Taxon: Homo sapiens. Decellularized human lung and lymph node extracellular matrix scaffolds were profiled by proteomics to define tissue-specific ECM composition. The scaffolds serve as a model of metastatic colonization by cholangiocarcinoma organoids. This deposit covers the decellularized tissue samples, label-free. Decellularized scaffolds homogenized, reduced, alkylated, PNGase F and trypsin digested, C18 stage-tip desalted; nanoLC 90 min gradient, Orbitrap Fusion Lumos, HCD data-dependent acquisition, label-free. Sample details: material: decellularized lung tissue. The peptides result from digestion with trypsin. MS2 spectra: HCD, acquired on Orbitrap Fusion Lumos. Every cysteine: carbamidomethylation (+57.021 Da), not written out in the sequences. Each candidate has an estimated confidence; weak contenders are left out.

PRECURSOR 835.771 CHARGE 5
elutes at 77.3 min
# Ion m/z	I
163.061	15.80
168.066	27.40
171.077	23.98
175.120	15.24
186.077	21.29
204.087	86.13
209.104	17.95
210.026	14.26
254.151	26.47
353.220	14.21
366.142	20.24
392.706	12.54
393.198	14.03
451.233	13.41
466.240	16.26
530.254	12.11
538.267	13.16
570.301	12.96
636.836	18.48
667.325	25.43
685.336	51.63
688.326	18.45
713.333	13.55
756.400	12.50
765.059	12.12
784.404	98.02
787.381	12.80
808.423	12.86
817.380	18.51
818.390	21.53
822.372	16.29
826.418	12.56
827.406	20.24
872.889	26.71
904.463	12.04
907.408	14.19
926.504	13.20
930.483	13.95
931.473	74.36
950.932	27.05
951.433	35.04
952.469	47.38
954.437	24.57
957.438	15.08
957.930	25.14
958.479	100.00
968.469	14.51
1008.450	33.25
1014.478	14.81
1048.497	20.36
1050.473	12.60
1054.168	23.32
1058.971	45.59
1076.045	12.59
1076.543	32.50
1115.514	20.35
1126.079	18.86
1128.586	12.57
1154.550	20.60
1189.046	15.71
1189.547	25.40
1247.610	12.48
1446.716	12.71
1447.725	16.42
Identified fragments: -
First choice: no peptide assigned